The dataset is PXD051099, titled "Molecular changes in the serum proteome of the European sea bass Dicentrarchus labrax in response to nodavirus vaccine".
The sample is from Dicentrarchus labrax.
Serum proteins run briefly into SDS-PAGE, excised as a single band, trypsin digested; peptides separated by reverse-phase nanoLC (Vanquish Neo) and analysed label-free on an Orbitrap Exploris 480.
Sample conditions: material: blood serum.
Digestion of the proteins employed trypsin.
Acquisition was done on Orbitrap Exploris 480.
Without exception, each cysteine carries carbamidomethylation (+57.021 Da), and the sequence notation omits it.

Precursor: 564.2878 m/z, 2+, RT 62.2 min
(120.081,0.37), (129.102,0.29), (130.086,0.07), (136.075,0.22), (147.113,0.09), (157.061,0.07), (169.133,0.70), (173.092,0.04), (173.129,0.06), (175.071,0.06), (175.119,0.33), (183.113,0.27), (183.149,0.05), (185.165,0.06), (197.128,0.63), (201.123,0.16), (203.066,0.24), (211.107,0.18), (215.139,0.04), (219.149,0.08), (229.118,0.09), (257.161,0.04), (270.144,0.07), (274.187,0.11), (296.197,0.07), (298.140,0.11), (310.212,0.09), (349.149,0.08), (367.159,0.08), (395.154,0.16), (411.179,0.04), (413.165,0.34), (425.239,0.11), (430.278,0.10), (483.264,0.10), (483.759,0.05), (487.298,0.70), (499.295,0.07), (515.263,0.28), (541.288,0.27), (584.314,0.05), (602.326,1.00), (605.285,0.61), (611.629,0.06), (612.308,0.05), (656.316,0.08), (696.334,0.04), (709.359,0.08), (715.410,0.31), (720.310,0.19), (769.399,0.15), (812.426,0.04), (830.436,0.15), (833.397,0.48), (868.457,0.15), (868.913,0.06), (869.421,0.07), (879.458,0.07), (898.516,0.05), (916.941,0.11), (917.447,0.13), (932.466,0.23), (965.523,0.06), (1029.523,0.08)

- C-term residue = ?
  R = arginine.

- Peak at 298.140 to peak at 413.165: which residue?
  They sit 115.025 apart, and that matches aspartate (D) (residue mass 115.027).

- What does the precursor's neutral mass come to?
  1126.561 Da, calculated as (m/z − 1.00728) × 2.

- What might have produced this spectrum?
  [-17.0265]-QVSDLDGGVVR (99%)

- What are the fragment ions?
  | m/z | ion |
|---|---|
| 175.119 | y1 |
| 183.113 | a2 |
| 211.107 | b2 |
| 257.161 | y2-17 |
| 270.144 | a3 |
| 274.187 | y2 |
| 298.140 | b3 |
| 395.154 | b4-18 |
| 413.165 | b4 |
| 430.278 | y4 |
| 487.298 | y5 |
| 584.314 | y6-18 |
| 602.326 | y6 |
| 715.410 | y7 |
| 812.426 | y8-18 |
| 830.436 | y8 |
Likely co-fragmented peptide: VPVLDPM[+15.9949]WR [z=2] - b2 197.128, b3 296.197, y4 605.285, y5 720.310, y6 833.397, y7 932.466, y8 1029.523